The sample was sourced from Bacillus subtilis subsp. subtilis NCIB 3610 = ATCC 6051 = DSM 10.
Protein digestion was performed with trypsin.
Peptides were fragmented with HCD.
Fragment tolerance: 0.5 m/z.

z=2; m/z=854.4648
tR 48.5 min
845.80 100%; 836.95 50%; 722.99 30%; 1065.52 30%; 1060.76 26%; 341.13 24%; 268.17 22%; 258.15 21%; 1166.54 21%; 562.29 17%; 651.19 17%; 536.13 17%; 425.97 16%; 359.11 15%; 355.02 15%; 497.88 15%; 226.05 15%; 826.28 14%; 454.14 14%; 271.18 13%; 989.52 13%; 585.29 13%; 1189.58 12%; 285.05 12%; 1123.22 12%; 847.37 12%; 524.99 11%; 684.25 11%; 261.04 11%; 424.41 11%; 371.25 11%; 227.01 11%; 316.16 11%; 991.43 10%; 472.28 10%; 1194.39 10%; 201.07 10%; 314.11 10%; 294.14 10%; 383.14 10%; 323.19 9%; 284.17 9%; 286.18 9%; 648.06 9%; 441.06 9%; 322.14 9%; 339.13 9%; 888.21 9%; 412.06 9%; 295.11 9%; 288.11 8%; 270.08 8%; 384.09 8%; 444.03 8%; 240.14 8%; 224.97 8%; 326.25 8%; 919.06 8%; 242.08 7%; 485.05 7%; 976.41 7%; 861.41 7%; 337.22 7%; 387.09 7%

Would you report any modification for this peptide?
No.

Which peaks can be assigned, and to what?
288.11 y2 | 585.29 y5 | 861.41 y7 | 989.52 y9 | 1189.58 y11 | 285.05 b2 | 847.37 b8 | 1194.39 b11 | 270.08 y2-H2O | 383.14 y3-H2O | 339.13 b3-NH3 | 976.41 b9-H2O | 845.80 precursor-H2O++

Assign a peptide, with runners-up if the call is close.
QRAYEAGAFEAILLR [high, 99%]

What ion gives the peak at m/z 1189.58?
mz=1189.58; ion=y11; description=the last 11 residues (EAGAFEAILLR), charge 1+